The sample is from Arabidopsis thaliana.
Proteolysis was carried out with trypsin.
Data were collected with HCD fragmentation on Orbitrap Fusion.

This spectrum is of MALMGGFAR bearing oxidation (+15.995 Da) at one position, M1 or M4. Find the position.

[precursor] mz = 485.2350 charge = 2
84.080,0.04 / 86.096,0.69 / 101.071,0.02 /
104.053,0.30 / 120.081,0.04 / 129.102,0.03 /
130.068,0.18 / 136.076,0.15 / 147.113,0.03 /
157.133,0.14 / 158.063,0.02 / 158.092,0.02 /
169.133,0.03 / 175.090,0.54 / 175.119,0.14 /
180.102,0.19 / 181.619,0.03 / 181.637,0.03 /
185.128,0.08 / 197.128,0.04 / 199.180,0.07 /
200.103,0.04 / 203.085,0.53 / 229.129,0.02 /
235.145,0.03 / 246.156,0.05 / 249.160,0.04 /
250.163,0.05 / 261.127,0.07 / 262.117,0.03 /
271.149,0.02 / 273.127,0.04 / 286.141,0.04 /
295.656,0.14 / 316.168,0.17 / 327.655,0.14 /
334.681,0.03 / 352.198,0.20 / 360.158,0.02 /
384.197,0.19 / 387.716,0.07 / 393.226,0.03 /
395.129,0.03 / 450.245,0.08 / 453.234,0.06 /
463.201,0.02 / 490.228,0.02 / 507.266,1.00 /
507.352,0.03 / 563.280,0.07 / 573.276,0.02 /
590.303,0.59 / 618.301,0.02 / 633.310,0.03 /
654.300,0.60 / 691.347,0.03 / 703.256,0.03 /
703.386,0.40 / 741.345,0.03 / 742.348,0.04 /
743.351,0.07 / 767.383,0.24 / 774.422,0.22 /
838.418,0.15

The modification is located at M4, i.e. MALM[Oxidation]GGFAR. On the basis of b2 at 203.085, y6 at 654.300 and y7 at 767.383, the site that fits is M4, not M1.

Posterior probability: 0.99
Peak identities: y1 +R at 175.119, y2 +A at 246.156, y3 +F at 393.226, y4 +G at 450.245, y5 +G at 507.266, y6 +M[Oxidation] at 654.300, y6++ at 327.655, y7 +L at 767.383, y7++ at 384.197, y8 +A at 838.418, b2 +MA at 203.085, b3 +L at 316.168, b4 +M[Oxidation] at 463.201, y1-NH3 at 158.092, y2-NH3 at 229.129, y6-CH4SO at 590.303, y6-CH4SO++ at 295.656, y7-CH4SO at 703.386, y7-CH4SO++ at 352.198, y8-CH4SO at 774.422, a2 at 175.090, parent-CH4SO++ at 453.234, int AL-CO at 157.133, int AL at 185.128, int LM[Oxidation] at 261.127, int GGF at 262.117, Imm-L/I at 86.096, Imm-M at 104.053, Imm-F at 120.081